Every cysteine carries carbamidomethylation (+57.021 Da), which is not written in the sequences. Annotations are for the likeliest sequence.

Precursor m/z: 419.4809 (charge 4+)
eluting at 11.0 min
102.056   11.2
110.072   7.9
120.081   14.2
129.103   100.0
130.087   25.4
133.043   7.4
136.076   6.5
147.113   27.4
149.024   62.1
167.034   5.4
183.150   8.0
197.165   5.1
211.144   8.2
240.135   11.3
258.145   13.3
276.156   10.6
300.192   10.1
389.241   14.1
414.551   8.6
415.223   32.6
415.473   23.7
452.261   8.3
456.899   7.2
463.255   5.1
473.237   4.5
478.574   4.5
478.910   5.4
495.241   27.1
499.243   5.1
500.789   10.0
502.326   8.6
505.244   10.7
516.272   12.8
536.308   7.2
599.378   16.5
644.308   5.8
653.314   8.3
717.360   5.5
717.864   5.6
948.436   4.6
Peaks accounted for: 147.11 [y1 +K]; 276.16 [y2 +E]; 389.24 [y3 +L]; 502.33 [y4 +L]; 599.38 [y5 +P]; 300.19 [y5(2+)]; 653.31 [y10(2+)]; 717.36 [y11(2+) +K]; 478.57 [y11(3+)]; 516.27 [y12(3+) +L]; 948.44 [b7]; 129.10 [y1-H2O]; 130.09 [y1-NH3]; 258.15 [y2-H2O]; 644.31 [y10-H2O(2+)]; 415.22 [prec-NH3(4+)]; 102.06 [imm(E)]; 133.04 [imm(C(cam))]; 415.47 [prec-NH3(4+) 13C]; 478.91 [y11(3+) 13C]; 717.86 [y11(2+) 13C]
Ranking:
* KLKECCEKPLLEK: confident, 99%
PTMs: only the fixed ones
Chemical formula: C72H127N19O22S2
Calculated monoisotopic mass: 1673.8844 Da
Precursor error: +6.0 ppm
Bond coverage: 9 of 12
Protein: Albumin (ALB, P02768)
Protein positions: 298-310
Observed mass: 1673.894 Da
Residues the ladder does not order: E4-E7

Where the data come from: The sample comes from Homo sapiens. The sample: material: macrophage secretome; strain: primary macrophages; method: LC-MS/MS, Q Exactive. Ion dissociation was performed by HCD.